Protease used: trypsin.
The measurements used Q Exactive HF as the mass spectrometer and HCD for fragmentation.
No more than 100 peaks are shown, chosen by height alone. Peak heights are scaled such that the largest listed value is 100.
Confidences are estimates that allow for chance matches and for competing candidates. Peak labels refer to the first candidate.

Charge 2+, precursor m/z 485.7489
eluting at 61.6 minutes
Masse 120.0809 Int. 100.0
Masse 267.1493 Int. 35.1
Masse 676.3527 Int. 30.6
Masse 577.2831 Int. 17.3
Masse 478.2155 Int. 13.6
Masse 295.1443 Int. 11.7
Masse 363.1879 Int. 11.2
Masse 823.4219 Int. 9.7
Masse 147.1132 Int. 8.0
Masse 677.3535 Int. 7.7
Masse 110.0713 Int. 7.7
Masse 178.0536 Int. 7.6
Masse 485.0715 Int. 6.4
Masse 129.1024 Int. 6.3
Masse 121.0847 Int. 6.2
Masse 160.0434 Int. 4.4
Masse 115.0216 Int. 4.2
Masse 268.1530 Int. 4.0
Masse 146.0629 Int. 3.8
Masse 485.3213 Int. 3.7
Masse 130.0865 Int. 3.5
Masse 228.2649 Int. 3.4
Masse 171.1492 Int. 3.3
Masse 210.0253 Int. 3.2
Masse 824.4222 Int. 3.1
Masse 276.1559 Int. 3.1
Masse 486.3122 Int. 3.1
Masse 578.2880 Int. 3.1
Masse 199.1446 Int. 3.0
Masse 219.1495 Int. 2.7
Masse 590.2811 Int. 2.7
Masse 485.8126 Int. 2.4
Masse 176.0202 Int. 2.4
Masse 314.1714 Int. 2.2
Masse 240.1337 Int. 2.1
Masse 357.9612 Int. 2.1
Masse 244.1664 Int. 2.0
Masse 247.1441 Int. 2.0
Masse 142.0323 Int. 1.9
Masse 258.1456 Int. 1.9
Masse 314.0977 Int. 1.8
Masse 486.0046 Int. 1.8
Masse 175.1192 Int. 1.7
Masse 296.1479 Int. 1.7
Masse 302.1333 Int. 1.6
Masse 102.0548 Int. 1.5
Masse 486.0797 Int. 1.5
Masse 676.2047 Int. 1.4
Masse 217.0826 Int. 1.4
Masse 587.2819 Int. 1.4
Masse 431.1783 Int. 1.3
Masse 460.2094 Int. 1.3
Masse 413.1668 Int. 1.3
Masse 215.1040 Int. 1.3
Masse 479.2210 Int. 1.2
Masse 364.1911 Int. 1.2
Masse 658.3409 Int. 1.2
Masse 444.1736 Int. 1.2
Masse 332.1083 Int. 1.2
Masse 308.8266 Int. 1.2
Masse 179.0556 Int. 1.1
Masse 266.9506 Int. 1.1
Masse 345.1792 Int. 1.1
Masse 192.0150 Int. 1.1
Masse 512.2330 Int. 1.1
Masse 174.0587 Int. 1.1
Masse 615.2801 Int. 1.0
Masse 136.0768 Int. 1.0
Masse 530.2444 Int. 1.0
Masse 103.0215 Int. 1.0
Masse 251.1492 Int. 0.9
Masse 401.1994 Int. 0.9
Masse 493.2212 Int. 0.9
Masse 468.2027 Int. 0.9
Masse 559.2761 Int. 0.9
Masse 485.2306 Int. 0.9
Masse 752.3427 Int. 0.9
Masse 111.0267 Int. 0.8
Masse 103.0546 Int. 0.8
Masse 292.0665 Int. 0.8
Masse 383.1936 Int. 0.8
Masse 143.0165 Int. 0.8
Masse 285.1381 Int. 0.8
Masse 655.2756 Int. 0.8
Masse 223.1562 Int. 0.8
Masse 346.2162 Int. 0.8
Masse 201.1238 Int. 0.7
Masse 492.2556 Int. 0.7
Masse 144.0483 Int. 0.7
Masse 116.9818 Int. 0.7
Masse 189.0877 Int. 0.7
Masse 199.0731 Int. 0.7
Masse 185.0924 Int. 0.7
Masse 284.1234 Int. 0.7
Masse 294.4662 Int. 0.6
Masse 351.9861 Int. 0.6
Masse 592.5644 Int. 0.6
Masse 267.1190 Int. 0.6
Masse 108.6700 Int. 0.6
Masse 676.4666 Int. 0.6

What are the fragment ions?
147.1132 = y(1)+ +K; 276.1559 = y(2)+ +E; 363.1879 = y(3)+ +S; 478.2155 = y(4)+ +D; 577.2831 = y(5)+ +V; 676.3527 = y(6)+ +V; 823.4219 = y(7)+ +F; 295.1443 = b(2)+ +FF; 129.1024 = y(1)-H2O+; 130.0865 = y(1)-NH3+; 258.1456 = y(2)-H2O+; 345.1792 = y(3)-H2O+; 460.2094 = y(4)-H2O+; 559.2761 = y(5)-H2O+; 658.3409 = y(6)-H2O+; 267.1493 = a(2)+; 171.1492 = internal-VV-CO; 189.0877 = internal-SE-CO; 199.0731 = internal-SE-H2O; 199.1446 = internal-VV; 215.1040 = internal-VD; 217.0826 = internal-SE; 219.1495 = internal-FV-CO; 247.1441 = internal-FV; 284.1234 = internal-VDS-H2O; 302.1333 = internal-VDS; 314.0977 = internal-DSE-H2O; 314.1714 = internal-VVD; 332.1083 = internal-DSE; 346.2162 = internal-FVV; 431.1783 = internal-VDSE; 102.0548 = immonium E; 120.0809 = immonium F; 121.0847 = immonium F isotope; 268.1530 = a(2)+ isotope; 296.1479 = b(2)+ isotope; 364.1911 = y(3)+ isotope; 479.2210 = y(4)+ isotope; 578.2880 = y(5)+ isotope; 677.3535 = y(6)+ isotope; 824.4222 = y(7)+ isotope

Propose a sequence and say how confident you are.
1. FFVVDSEK (confident)

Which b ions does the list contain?
b2.